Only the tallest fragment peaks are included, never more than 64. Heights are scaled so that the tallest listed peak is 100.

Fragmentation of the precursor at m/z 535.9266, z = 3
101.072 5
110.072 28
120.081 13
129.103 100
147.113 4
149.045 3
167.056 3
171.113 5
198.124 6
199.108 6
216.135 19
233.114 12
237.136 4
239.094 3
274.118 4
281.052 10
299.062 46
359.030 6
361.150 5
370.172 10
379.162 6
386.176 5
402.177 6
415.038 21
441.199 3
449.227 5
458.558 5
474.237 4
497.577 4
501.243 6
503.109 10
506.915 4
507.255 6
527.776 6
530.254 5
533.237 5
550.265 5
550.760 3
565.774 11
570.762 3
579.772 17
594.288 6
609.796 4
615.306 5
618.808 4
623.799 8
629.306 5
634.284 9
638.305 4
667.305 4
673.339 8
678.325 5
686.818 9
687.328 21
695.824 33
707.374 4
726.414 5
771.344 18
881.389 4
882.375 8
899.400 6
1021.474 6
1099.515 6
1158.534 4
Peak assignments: 101.07 (Q immonium), 110.07 (H immonium), 120.08 (F immonium), 198.12 (b2-H2O), 199.11 (b2-NH3), 216.14 (b2), 233.11 (y2), 237.14 (int HV), 370.17 (y3), 379.16 (int GSFS), 386.18 (y6(2+)), 402.18 (int HTY), 441.20 (y7-H2O(2+)), 501.24 (int TYHV), 506.92 (y13(3+)), 507.26 (b5), 530.25 (p-NH3(3+)), 533.24 (y4), 550.27 (y9(2+)), 594.29 (b6), 609.80 (b11-H2O(2+)), 618.81 (b11(2+)), 623.80 (y10(2+)), 634.28 (y5), 667.31 (y11(2+)), 678.33 (b12-H2O(2+)), 686.82 (y12-H2O(2+)), 687.33 (b12(2+)), 695.82 (y12(2+)), 707.37 (b7), 771.34 (y6), 881.39 (y7-H2O), 882.38 (y7-NH3), 899.40 (y7), 1099.52 (y9)
Proposed peptides:
  SKGSFSIQHTYHVD: high
Modifications: none; Monoisotopic mass: 1604.7583 Da; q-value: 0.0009; Protein's organism: Homo sapiens; Measured neutral mass: 1604.758 Da; Stretches of unproven order: V13-D14

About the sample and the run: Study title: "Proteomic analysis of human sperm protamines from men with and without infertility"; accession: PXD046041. organism=Homo sapiens. The study assesses protamine isoforms and post-translational modifications in human sperm to find how they differ in infertile men with reduced sperm motility or low sperm count. Sperm from fertile normozoospermic men, infertile asthenozoospermic men and infertile oligoasthenoteratozoospermic men were analysed by top-down and bottom-up LC-MS. These bottom-up runs digest gel-isolated protamine bands with trypsin, chymotrypsin or elastase. Experimental condition: material: sperm; extract: acid-extracted protamines, gel bands of protamine 1 and 2. Digestion of the proteins employed trypsin. Mass spectrometer used: Orbitrap Fusion Lumos.